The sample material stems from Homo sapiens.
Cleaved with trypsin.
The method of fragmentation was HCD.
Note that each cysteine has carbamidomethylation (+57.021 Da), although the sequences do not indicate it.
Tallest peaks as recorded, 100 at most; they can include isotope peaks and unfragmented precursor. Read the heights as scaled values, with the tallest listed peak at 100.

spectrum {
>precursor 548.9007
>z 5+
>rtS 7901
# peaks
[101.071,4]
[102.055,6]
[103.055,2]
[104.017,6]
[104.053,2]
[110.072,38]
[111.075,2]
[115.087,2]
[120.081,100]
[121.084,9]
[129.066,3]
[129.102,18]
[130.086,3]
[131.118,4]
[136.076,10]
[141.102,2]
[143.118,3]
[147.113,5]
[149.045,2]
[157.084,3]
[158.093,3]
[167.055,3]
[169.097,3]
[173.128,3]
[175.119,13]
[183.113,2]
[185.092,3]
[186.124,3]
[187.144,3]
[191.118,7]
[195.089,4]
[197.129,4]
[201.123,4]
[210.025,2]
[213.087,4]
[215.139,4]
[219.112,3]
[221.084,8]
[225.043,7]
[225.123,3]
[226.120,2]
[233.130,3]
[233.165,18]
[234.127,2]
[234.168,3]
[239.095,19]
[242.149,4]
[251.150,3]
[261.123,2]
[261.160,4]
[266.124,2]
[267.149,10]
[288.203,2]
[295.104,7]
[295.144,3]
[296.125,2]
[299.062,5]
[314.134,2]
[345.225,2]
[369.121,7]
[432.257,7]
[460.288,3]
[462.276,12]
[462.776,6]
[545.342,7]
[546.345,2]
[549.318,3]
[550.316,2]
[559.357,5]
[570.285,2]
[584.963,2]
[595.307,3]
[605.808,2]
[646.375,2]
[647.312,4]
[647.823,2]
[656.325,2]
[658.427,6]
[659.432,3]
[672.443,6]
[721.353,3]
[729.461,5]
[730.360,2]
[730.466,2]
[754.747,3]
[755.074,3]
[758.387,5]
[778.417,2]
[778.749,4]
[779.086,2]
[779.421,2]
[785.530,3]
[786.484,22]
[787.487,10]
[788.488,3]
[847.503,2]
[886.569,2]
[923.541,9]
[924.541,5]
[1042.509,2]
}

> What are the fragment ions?
mz,ion
175.119,y1 +R
288.203,y2 +L
345.225,y3 +G
432.257,y4 +S
545.342,y5 +L
658.427,y6 +L
729.461,y7 +A
786.484,y8 +G
923.541,y9 +H
462.276,y9^2
646.375,y13^2
754.747,y21^3
778.417,y22^3 +A
261.160,b2 +LF
158.093,y1-17
647.312,b6-18
233.165,a2
101.071,internal AG-28
129.066,internal AG
141.102,internal PA-28
169.097,internal PA
173.128,internal TV-28
183.113,internal TV-18
187.144,internal TI-28
191.118,internal FA-28
195.089,internal HG
197.129,internal TI-18
201.123,internal TV
215.139,internal TI
219.112,internal FA
233.130,internal YP-28
242.149,internal GAL
261.123,internal YP
266.124,internal HGA
267.149,internal FF-28
295.144,internal FF
102.055,imm. E
110.072,imm. H
120.081,imm. F
136.076,imm. Y
111.075,imm. H+i
121.084,imm. F+i
234.168,a2+i
462.776,y9^2+i
546.345,y5+i
659.432,y6+i
730.466,y7+i
778.749,y22^3+i
779.086,y22^3+2i
779.421,y22^3+3i
787.487,y8+i
788.488,y8+2i
924.541,y9+i

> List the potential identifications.
1. LFFAGEHTIRNYPATVHGALLSGLR, 99%

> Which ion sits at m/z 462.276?
That's y9^2 at m/z 462.276, in other words the last 9 residues (HGALLSGLR), charge 2+.

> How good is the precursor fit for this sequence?
Theoretical m/z 548.8995; mass error +2.3 ppm.

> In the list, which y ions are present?
y1, y2, y3, y4, y5, y6, y7, y8, y9, y13, y21 and y22.